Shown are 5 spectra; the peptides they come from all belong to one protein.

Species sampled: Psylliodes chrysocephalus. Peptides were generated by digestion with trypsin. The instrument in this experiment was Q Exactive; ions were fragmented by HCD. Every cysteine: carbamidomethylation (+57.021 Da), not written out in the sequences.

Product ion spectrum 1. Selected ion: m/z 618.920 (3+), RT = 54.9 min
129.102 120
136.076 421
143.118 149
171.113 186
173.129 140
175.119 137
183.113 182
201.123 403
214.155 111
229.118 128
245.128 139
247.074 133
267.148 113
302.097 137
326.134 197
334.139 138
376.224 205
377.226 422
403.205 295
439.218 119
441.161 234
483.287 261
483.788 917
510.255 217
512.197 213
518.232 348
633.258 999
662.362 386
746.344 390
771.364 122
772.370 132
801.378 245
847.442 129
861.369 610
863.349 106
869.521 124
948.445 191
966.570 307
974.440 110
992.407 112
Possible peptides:
1. EVDDAFDAMDIDDNNR - 99%
Annotation: 633.258: y5 | 861.369: y7 | 201.123: a2 | 746.344: y6 | 518.232: y4 | 403.205: y3 | 441.161: b4-H2O | 512.197: b5-H2O | 326.134: b3-H2O | 334.139: internal DAF | 302.097: internal DDA | 175.119: y1 | 247.074: internal MD | 229.118: b2 | 992.407: y8 | 863.349: b8

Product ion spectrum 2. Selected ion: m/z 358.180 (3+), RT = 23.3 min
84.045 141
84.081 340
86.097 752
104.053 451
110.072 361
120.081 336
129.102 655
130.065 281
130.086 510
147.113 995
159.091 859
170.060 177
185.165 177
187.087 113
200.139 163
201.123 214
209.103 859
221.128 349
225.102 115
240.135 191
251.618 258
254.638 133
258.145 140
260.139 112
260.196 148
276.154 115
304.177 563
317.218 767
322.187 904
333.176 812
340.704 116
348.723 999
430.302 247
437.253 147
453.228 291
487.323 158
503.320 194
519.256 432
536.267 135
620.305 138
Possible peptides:
1. HALMTWGEK - 99%
Annotation: 147.113: y1 | 322.187: b3 | 209.103: b2 | 159.091: imm(W) | 333.176: y3 | 86.097: imm(L/I) | 129.102: y1-H2O | 304.177: b3-H2O | 130.086: y1-NH3 | 104.053: imm(M) | 519.256: y4 | 110.072: imm(H) | 84.081: imm(K-NH3) | 453.228: b4 | 251.618: y4-NH3++ | 84.045: imm(E-H2O) | 258.145: y2-H2O | 620.305: y5 | 536.267: b5-H2O | 276.154: y2

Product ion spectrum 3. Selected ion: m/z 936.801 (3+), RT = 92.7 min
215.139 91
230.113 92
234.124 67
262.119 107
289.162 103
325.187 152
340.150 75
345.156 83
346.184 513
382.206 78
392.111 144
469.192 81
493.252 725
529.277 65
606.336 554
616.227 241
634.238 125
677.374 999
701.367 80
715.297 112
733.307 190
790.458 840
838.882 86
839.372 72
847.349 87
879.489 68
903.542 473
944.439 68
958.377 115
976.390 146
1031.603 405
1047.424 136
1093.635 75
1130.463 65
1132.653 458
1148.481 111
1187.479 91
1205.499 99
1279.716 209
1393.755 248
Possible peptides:
1. ELDEM[Oxidation]VNEATGPINFTQLLALFGNR - 99%
Annotation: 677.374: y6 | 790.458: y7 | 493.252: y4 | 606.336: y5 | 346.184: y3 | 903.542: y8 | 1132.653: y10 | 1031.603: y9 | 1393.755: y12 | 616.227: b5-H2O | 1279.716: y11 | 733.307: b6 | 325.187: internal PIN | 976.390: b8 | 392.111: internal DEM[Oxidation] | 1047.424: b9 | 634.238: b5 | 958.377: b8-H2O | 715.297: b6-H2O | 1148.481: b10 | 262.119: internal NF | 289.162: y2 | 1205.499: b11 | 230.113: internal TQ | 1187.479: b11-H2O | 215.139: a2 | 847.349: b7 | 469.192: b4-H2O | 382.206: internal GPIN | 340.150: b3-H2O | 234.124: internal NF-CO | 1130.463: b10-H2O

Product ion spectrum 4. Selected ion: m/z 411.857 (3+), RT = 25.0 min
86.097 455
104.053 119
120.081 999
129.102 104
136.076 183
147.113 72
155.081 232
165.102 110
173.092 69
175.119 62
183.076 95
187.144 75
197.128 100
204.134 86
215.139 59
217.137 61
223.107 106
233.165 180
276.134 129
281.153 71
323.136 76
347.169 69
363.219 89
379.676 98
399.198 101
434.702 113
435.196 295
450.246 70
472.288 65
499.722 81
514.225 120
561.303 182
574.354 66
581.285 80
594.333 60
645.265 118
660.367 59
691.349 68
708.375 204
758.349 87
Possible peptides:
1. EAFQLMDHDK - 99%
Annotation: 120.081: imm(F) | 86.097: imm(L/I) | 435.196: y7-NH3++ | 276.134: internal FQ | 514.225: y4 | 104.053: imm(M) | 645.265: y5 | 434.702: y7-H2O++ | 129.102: y1-H2O | 399.198: y3 | 379.676: y6++ | 183.076: b2-H2O | 758.349: y6 | 323.136: y5++ | 147.113: y1 | 347.169: internal AFQ | 173.092: a2

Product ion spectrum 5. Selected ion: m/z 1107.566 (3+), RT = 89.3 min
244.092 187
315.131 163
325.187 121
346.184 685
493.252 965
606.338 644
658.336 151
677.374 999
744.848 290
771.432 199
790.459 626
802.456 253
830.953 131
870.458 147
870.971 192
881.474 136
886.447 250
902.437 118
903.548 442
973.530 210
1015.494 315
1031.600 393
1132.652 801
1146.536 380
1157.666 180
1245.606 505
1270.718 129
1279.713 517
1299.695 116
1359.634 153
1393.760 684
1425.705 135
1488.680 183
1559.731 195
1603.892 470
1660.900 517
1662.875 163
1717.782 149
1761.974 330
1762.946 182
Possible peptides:
1. LASEKELDEMVNEATGPINFTQLLALFGNR - 99%
Annotation: 677.374: y6 | 493.252: y4 | 1132.652: y10 | 346.184: y3 | 1393.760: y12 | 606.338: y5 | 790.459: y7 | 1279.713: y11 | 1660.900: y15 | 1245.606: b11 | 1603.892: y14 | 903.548: y8 | 1031.600: y9 | 1146.536: b10 | 1761.974: y16 | 1015.494: b9 | 744.848: b13++ | 802.456: y14++ | 886.447: b8 | 771.432: b7 | 1559.731: b14 | 244.092: internal NE | 1488.680: b13 | 315.131: internal NEA | 1359.634: b12 | 658.336: b6 | 1717.782: b16 | 881.474: y16++ | 830.953: y15++ | 325.187: internal PIN

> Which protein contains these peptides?
EF-hand domain-containing protein (PSYICH_LOCUS14767, A0A9P0D530).

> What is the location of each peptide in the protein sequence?
EAFQLMDHDK (59-68), LASEKELDEMVNEATGPINFTQLLALFGNR (87-116), ELDEMVNEATGPINFTQLLALFGNR (92-116), HALMTWGEK (149-157), EVDDAFDAMDIDDNNR (162-177).

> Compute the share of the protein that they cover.
33% (65 of 198 residues).